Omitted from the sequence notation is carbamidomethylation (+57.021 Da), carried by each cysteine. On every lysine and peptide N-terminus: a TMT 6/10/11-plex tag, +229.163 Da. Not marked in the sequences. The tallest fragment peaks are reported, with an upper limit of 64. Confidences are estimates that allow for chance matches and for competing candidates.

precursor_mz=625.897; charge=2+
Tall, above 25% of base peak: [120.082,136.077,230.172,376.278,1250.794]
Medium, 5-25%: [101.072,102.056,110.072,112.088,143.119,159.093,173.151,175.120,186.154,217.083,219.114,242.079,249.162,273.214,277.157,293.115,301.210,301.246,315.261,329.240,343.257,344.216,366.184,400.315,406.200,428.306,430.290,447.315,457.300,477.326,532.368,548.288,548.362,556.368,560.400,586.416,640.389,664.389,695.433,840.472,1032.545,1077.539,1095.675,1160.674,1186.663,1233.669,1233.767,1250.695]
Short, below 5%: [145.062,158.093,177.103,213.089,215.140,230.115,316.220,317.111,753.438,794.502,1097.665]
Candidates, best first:
  NLVFTAK (0.99)
Bond coverage: 6 of 6; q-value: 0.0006; From protein: Aspartate-alanine antiporter (aspT, Q0K7D8); Position in protein: 304-310; Species: Cupriavidus necator; Observed mass: 1249.779 Da; Order not shown by the fragments: none
Marked peaks:
120.08	F immonium
230.17	cleaved tag
316.22	a_1
344.22	b_1
376.28	y_1
430.29	y_2-NH3
447.32	y_2
457.30	b_2
548.36	y_3
556.37	b_3
695.43	y_4
794.50	y_5
1250.79	parent

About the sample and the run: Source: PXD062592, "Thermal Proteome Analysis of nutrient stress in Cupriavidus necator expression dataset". Species of origin: Cupriavidus necator H16. Conditions of this sample: strain: H16; material: cells. Digestion was done with trypsin. Acquired on Q Exactive. Fragments with a clear isotope pattern were recalculated as singly charged ions.